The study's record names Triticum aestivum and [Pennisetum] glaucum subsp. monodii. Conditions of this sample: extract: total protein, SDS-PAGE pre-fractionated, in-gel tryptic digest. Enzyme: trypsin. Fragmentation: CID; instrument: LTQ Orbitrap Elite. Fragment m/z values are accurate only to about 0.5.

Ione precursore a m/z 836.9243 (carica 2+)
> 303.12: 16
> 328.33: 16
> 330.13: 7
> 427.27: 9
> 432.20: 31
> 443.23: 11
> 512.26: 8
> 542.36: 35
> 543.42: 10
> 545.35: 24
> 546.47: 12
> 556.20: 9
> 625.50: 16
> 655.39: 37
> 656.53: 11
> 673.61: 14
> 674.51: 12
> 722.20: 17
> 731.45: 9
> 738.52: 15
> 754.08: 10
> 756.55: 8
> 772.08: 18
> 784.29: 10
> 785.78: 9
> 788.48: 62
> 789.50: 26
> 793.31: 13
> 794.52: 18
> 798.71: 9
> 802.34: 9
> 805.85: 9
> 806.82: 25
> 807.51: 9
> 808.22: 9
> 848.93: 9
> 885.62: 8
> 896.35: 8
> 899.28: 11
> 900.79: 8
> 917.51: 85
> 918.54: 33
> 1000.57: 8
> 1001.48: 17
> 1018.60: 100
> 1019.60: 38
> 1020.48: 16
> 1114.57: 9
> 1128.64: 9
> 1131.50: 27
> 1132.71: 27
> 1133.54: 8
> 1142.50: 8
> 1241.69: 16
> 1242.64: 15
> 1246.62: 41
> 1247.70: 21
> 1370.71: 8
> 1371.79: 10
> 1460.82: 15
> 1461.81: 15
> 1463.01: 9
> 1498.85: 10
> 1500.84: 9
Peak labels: 303.12 = y2; 328.33 = b3; 427.27 = b4; 432.20 = y3; 542.36 = b5; 543.42 = b5 isotope; 545.35 = y4; 655.39 = b6; 656.53 = b6 isotope; 673.61 = y11^2+; 738.52 = b7-18; 756.55 = b7; 788.48 = y6; 789.50 = y6 isotope; 885.62 = b8; 917.51 = y7; 918.54 = y7 isotope; 1000.57 = b9; 1001.48 = y8-17; 1018.60 = y8; 1019.60 = y8 isotope; 1114.57 = y9-17; 1128.64 = b10; 1131.50 = y9; 1241.69 = b11; 1242.64 = b11 isotope; 1246.62 = y10; 1247.70 = y10 isotope; 1370.71 = b12; 1460.82 = y12; 1461.81 = y12 isotope; 1498.85 = b13
Rank 1: VIDVDLTEDQLEQR
Estimated confidence: 0.99
Competing matches: none close
PTMs: none
Formula: C70H117N19O28
Calculated monoisotopic mass: 1671.8315 Da
Mass error: +1.5 ppm
Bonds covered: 12 of 13
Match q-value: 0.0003
Observed mass: 1671.834 Da